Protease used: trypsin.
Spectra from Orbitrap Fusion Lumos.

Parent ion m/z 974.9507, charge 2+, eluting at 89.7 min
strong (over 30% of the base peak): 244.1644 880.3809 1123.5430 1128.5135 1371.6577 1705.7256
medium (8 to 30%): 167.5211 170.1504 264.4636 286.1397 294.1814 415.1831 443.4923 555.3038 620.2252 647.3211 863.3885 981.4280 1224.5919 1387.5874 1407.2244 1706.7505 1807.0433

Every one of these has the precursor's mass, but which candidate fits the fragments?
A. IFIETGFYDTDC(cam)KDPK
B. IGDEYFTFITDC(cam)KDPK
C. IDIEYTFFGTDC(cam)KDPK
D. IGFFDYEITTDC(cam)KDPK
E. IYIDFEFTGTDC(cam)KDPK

Answer: B (IGDEYFTFITDC(cam)KDPK). Totals of matched b and y ions: 4 for A, 9 for B, 4 for C, 4 for D and 4 for E.

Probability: 0.99
Peak identities: 244.1644 (y2) | 286.1397 (b3) | 415.1831 (b4) | 647.3211 (y5) | 863.3885 (y7) | 1123.5430 (y9) | 1224.5919 (y10) | 1371.6577 (y11) | 1705.7256 (b14)